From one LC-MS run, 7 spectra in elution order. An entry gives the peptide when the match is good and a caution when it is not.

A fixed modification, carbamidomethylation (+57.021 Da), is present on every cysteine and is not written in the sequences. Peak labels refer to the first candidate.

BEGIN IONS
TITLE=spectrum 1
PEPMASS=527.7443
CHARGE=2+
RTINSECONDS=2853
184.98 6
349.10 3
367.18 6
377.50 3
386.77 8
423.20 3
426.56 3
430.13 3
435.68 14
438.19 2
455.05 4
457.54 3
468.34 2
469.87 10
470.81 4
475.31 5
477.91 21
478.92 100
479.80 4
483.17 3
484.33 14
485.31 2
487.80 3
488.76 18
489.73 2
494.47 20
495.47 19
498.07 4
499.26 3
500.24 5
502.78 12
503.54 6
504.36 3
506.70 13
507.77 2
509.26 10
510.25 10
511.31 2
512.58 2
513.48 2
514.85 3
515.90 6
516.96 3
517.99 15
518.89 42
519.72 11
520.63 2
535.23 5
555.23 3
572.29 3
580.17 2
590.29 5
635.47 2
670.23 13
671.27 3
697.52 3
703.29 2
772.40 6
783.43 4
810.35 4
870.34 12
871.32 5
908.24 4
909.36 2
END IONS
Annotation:
ion	m/z
parent-H3PO4++	478.92
parent-H2O++	518.89
y_8++	484.33
y_7++ or y_8-H3PO4++	435.68
y_5+	670.23
y_7+	870.34
y_7-H3PO4++	386.77
b_2+	184.98
y_7-H3PO4+	772.40
b_4-H2O+	367.18
y_7+ isotope	871.32
b_5+	500.24
b_8+	908.24
y_6+	783.43
b_8-H3PO4+	810.35
y_4+	555.23
y_5+ isotope	671.27
y_5-H3PO4+	572.29
b_8+ isotope	909.36
Peptide call: SPSIDS(+79.97)IQK
Estimated confidence: 85%
Lower-ranked matches: SPS(+79.97)IDSIQK [10%]
Same sequence; the site is what is uncertain.

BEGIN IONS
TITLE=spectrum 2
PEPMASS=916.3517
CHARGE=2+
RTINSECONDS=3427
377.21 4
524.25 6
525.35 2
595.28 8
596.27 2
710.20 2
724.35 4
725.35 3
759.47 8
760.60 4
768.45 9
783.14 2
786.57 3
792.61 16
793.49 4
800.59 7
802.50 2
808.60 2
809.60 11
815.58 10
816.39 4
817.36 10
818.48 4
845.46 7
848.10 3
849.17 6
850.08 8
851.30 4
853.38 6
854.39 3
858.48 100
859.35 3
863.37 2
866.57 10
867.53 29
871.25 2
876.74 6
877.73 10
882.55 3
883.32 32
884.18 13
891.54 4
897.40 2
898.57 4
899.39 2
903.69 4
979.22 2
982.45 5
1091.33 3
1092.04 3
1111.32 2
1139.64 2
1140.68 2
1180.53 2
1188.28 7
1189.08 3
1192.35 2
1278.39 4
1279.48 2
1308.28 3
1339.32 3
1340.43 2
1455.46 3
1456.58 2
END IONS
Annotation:
ion	m/z
parent-H3PO4++	867.53
y_13++	817.36
y_13-H3PO4++	768.45
y_5+	595.28
y_4+	524.25
y_7+	853.38
y_8+	982.45
y_6+	724.35
y_3+	377.21
y_10+	1278.39
b_11+	1308.28
b_12+	1455.46
y_7+ isotope	854.39
y_6+ isotope	725.35
y_10+ isotope	1279.48
y_4+ isotope	525.35
y_10-H3PO4+	1180.53
b_12+ isotope	1456.58
b_8+	979.22
y_5+ isotope	596.27
Peptide call: VVS(+79.97)STS(+79.97)EEEEAFTEK
Estimated confidence: 50%
Lower-ranked matches: VVSS(+79.97)TS(+79.97)EEEEAFTEK [30%]; VVS(+79.97)S(+79.97)TSEEEEAFTEK [5%]
Same sequence; the site is what is uncertain.

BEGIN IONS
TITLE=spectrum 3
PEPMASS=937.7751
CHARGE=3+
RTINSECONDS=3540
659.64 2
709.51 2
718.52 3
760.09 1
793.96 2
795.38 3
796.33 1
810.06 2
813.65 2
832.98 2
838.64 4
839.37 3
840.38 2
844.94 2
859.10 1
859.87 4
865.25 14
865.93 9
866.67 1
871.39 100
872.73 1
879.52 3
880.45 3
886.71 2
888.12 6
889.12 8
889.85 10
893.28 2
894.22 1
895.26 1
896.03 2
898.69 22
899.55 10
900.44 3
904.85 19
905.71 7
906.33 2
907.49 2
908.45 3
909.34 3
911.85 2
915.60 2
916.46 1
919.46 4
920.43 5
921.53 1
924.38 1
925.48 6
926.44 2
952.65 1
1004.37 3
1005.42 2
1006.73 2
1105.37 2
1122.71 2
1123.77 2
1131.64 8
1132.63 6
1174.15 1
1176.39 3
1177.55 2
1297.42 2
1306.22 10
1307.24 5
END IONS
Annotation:
ion	m/z
y_25+++	871.39
b_17++	904.85
y_25-H2O+++	865.25
y_25++	1306.22
y_22++	1131.64
y_10+	1004.37
y_12+	1176.39
y_11+	1105.37
y_10+ isotope	1005.42
y_12+ isotope	1177.55
Peptide call: TVPAT(+79.97)PPRTGS(+79.97)PLTVATGNDQAATEAK
Estimated confidence: 55%
Lower-ranked matches: T(+79.97)VPATPPRTGS(+79.97)PLTVATGNDQAATEAK [15%]; TVPAT(+79.97)PPRT(+79.97)GSPLTVATGNDQAATEAK [5%]
Same sequence; the site is what is uncertain.

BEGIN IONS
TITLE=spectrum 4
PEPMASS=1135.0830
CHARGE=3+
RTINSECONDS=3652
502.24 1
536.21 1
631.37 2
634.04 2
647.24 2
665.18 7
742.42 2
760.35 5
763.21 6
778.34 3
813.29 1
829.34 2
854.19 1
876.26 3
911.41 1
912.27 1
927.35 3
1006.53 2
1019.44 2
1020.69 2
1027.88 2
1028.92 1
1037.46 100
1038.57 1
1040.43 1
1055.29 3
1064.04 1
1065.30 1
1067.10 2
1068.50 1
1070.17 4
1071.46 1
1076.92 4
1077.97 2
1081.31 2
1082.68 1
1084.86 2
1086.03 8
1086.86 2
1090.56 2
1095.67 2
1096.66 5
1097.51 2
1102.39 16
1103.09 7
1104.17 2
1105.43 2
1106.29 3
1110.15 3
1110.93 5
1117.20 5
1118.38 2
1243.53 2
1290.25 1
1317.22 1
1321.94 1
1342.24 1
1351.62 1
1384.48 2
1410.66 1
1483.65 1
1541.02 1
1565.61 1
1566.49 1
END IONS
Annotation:
ion	m/z
parent-H3PO4+++	1102.39
b_19++	1055.29
Peptide call: KLPANISEDAEEGEVS(+79.97)DEDS(+79.97)ADEM(+15.99)EDDCK
Estimated confidence: 80%
Lower-ranked matches: KLPANIS(+79.97)EDAEEGEVSDEDS(+79.97)ADEM(+15.99)EDDCK [5%]
Same sequence; the site is what is uncertain.

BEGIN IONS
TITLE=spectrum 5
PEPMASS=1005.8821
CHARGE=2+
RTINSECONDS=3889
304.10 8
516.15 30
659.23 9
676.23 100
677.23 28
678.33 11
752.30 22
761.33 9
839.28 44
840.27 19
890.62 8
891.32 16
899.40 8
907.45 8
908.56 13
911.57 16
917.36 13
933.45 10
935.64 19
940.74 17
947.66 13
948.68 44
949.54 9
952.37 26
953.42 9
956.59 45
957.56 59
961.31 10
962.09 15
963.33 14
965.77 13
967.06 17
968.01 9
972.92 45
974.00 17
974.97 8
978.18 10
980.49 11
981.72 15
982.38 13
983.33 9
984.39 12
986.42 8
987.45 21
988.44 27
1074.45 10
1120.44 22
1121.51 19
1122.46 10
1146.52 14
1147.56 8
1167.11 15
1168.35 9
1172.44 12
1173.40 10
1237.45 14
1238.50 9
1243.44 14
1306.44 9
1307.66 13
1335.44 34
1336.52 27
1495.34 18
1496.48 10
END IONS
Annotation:
ion	m/z
y_5+	676.23
parent-H3PO4++	956.59
y_6+	839.28
b_11+	1335.44
y_4+	516.15
y_5+ isotope	677.23
b_11+ isotope	1336.52
y_7+	952.37
y_9+	1120.44
y_6+ isotope	840.27
y_9+ isotope	1121.51
b_12+	1495.34
b_7+	891.32
b_11-H3PO4+	1237.45
b_10+	1172.44
b_10-H3PO4+	1074.45
b_12+ isotope	1496.48
b_9-H3PO4+	961.31
b_10+ isotope	1173.40
y_7+ isotope	953.42
b_11-H3PO4+ isotope	1238.50
y_5-NH3+	659.23
y_2+	304.10
Peptide call: GDIYCS(+79.97)DPALYCPDER
Estimated confidence: 99%

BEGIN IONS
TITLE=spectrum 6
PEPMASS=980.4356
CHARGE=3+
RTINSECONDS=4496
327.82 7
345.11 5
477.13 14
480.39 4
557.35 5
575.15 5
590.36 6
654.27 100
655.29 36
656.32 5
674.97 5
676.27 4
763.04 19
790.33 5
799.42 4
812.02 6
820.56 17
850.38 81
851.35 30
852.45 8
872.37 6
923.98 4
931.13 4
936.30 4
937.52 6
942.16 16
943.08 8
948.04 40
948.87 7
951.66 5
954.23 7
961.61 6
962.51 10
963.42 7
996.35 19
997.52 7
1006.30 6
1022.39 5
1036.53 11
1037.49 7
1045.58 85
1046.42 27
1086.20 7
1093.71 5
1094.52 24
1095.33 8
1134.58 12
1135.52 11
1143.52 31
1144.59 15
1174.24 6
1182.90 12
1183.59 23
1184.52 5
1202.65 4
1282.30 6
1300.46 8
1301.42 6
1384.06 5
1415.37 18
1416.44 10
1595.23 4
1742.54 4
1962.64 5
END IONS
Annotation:
ion	m/z
y_6+	654.27
b_18++	1045.58
y_8+	850.38
parent-H3PO4+++	948.04
y_6+ isotope	655.29
b_20++	1143.52
y_8+ isotope	851.35
b_18-H3PO4++	996.35
y_14++	763.04
b_12+	1415.37
y_15++	820.56
b_4-H3PO4+	477.13
y_22++ or b_21-H2O++	1182.90
y_21++ or b_20-H2O++	1134.58
b_18-H2O++	1036.53
b_12+ isotope	1416.44
b_11+	1300.46
y_6++	327.82
y_18++	954.23
b_11+ isotope	1301.42
y_11++	590.36
b_11-H2O+	1282.30
y_3+	345.11
y_5+	557.35
b_4+	575.15
b_15-H2O+	1742.54
Peptide call: TYET(+79.97)PPPS(+79.97)PGLDPTFSNQPVPPDAVR
Estimated confidence: 60%
Lower-ranked matches: T(+79.97)YETPPPS(+79.97)PGLDPTFSNQPVPPDAVR [15%]; TY(+79.97)ETPPPS(+79.97)PGLDPTFSNQPVPPDAVR [15%]
Same sequence; the site is what is uncertain.

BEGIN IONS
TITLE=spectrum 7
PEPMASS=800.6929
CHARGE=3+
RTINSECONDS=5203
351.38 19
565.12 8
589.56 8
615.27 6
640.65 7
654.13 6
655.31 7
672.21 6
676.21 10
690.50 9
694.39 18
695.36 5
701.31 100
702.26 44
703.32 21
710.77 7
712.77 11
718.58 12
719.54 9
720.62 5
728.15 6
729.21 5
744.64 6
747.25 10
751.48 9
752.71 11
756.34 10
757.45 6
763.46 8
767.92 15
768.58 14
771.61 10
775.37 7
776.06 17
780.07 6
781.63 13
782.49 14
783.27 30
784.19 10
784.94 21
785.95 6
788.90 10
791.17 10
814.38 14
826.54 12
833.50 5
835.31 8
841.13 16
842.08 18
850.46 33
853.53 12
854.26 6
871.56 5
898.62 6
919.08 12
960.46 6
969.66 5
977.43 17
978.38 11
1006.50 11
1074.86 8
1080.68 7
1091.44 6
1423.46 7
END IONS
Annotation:
ion	m/z
y_6+	701.31
y_6+ isotope	702.26
b_15++	850.46
b_14-H2O++	784.94
y_6++	351.38
y_8+	977.43
parent-H3PO4+++	767.92
y_7+	814.38
y_8+ isotope	978.38
b_13++	712.77
b_6-H2O+	676.21
b_5+	565.12
y_13++	775.37
b_13+	1423.46
b_14-H3PO4++	744.64
Peptide call: (-17.03)-QNS(+79.97)ATESAESIEIYIPEAQTR
Estimated confidence: 80%
Lower-ranked matches: (-17.03)-QNSAT(+79.97)ESAESIEIYIPEAQTR [5%]
Same sequence; the site is what is uncertain.

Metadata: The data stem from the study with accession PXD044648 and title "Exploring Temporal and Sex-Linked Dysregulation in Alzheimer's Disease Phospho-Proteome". Sample origin: Mus musculus. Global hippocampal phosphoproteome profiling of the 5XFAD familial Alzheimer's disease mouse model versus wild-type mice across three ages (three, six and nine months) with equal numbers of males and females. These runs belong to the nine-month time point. Experimental condition: material: hippocampus; time: 9 months of age; extract: TiO2-enriched phosphopeptides. Protein cleavage by trypsin. Precursors were fragmented using CID; instrument: LTQ Orbitrap Elite. Fragment m/z values are accurate only to about 0.5.